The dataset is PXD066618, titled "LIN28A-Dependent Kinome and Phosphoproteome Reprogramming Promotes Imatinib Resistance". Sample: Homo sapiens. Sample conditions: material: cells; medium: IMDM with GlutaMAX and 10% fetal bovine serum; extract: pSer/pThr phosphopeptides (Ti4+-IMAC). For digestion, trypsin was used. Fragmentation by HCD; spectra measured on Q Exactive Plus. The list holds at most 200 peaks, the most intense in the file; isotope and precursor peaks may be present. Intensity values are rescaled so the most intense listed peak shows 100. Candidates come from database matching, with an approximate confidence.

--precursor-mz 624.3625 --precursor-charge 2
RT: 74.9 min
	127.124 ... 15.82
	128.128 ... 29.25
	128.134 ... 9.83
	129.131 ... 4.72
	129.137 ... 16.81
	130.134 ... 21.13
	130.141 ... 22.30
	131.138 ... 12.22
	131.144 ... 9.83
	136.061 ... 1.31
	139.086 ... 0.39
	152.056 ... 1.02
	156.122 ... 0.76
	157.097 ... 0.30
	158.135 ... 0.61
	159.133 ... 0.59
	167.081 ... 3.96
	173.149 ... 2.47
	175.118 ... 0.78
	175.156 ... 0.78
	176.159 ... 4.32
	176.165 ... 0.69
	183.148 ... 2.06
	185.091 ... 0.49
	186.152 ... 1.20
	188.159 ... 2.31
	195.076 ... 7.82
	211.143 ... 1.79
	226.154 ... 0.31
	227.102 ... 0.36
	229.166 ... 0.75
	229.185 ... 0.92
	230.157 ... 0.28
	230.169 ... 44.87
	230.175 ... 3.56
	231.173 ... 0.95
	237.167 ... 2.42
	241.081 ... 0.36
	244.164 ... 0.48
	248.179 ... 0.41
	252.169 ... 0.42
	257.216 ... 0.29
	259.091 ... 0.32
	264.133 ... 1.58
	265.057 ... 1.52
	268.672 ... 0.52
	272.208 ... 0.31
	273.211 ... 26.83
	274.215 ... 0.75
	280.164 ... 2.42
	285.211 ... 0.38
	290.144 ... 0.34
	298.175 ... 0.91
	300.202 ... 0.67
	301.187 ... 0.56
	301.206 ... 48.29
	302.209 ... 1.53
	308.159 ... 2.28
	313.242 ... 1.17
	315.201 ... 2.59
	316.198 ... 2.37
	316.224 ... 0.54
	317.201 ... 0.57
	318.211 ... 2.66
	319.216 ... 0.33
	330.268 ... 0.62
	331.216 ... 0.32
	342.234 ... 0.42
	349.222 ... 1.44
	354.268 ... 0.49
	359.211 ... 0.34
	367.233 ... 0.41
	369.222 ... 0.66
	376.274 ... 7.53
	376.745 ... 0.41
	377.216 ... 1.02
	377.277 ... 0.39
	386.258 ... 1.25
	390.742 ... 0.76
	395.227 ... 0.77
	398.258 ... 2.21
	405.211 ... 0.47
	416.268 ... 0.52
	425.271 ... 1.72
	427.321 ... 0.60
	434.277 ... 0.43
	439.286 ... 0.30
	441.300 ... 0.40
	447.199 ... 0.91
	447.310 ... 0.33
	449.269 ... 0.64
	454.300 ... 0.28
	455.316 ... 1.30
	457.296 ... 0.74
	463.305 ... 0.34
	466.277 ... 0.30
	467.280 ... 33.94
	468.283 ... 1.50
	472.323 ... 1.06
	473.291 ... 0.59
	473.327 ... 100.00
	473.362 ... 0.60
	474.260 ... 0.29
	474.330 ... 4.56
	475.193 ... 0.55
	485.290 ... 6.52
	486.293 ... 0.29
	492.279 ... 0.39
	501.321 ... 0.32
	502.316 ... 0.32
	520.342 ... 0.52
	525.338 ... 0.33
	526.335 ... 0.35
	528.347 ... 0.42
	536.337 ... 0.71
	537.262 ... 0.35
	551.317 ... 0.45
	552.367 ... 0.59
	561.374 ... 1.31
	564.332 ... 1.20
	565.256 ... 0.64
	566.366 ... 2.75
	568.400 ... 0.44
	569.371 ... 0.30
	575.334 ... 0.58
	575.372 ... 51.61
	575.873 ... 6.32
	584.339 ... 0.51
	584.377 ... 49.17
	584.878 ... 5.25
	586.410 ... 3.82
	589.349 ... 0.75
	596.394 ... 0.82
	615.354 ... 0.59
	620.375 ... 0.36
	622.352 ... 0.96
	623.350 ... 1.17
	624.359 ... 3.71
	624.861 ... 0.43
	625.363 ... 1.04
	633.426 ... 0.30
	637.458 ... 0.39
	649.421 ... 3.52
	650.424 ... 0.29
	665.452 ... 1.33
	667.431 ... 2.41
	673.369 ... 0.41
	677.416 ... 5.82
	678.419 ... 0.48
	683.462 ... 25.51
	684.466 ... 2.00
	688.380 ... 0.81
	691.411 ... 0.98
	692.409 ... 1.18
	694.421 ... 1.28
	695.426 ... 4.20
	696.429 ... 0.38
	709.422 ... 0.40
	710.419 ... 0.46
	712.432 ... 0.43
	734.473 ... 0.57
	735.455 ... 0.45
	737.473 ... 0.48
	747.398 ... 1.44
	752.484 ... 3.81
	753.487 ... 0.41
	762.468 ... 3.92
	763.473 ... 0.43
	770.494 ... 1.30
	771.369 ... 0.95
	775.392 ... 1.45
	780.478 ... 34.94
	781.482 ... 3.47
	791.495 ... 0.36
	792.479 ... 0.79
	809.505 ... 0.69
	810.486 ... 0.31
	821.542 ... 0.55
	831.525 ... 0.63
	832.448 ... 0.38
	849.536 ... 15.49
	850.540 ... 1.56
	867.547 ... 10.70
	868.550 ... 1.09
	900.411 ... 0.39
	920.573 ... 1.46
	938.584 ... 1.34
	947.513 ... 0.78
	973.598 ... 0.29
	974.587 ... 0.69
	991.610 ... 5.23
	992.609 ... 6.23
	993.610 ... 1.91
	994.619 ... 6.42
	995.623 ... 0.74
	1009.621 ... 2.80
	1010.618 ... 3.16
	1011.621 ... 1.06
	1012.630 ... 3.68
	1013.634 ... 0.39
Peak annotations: 376.274 (y1), 473.327 (y2), 586.410 (y3), 683.462 (y4), 342.234 (y4^2), 947.513 (y6), 474.260 (y6^2), 301.206 (b1), 398.258 (b2), 565.256 (b3), 775.392 (b5), 455.316 (y2-18), 568.400 (y3-18), 665.452 (y4-18), 752.484 (y5-98), 832.448 (y5-18), 376.745 (y5-98^2), 849.536 (y6-98), 425.271 (y6-98^2), 467.280 (b3-98), 564.332 (b4-98), 677.416 (b5-98), 273.211 (a1), 537.262 (a3), 747.398 (a5), 575.372 (parent-98^2), 615.354 (parent-18^2), 624.359 (parent^2), 183.148 (PL-28 internal), 211.143 (PL internal), 265.057 (PS(+79.97) internal), 475.193 (PS(+79.97)PL internal), 230.169 (tag ion), 127.124 (reporter), 128.128 (reporter), 128.134 (reporter), 129.131 (reporter), 129.137 (reporter), 130.134 (reporter), 130.141 (reporter), 131.138 (reporter), 131.144 (reporter), 231.173 (tag ion isotope), 274.215 (a1 isotope), 302.209 (b1 isotope), 377.277 (y1 isotope), 468.283 (b3-98 isotope), 474.330 (y2 isotope), 575.873 (parent-98^2 isotope), 624.861 (parent^2 isotope), 678.419 (b5-98 isotope), 684.466 (y4 isotope), 753.487 (y5-98 isotope), 850.540 (y6-98 isotope)
ID: (+229.16)-APS(+79.97)PLPK(+229.16) (99%)
Modified residues: a TMT 6/10/11-plex tag on the N-terminus, phosphorylation on S3 and a TMT 6/10/11-plex tag on K7
Chemical formula: C49[13C]8H97N10[15N]2O16P
Explained intensity: 67%
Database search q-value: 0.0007
Neutral mass: 1246.710 Da
Order taken from the database: none